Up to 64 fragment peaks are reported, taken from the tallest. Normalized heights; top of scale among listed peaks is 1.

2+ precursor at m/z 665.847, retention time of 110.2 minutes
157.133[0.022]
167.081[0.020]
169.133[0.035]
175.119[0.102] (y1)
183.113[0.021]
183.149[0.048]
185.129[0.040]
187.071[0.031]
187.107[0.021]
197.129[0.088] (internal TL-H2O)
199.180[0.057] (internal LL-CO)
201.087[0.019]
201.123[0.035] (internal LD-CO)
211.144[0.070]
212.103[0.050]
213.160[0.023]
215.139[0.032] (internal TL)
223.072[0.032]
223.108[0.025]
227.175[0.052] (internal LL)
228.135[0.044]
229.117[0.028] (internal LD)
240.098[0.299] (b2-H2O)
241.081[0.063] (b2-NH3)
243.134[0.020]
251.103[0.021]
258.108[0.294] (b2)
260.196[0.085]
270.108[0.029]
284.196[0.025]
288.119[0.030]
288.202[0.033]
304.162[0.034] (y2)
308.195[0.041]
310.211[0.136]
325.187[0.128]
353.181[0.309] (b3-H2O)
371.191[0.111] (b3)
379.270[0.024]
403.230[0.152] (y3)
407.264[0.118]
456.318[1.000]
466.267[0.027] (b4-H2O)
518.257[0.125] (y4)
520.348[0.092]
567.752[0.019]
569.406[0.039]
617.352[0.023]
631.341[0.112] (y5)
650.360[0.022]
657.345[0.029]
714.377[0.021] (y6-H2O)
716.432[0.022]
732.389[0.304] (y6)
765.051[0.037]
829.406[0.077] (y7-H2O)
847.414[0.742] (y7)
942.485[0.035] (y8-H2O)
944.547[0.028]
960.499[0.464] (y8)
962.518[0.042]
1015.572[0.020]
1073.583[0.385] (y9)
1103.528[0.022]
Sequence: EQLLDTLDVER - 99%
Modifications: none
Monoisotopic mass: 1329.6776 Da
Matched intensity: 60%
Backbone bonds with an ion: 9 of 10
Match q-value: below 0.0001
Protein match: Elongation factor 4 (lepA, O67618)
Residues: 40-50

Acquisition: Sample species: Aquifex aeolicus. Digestion: trypsin. Instrument: Q Exactive; fragmentation: HCD.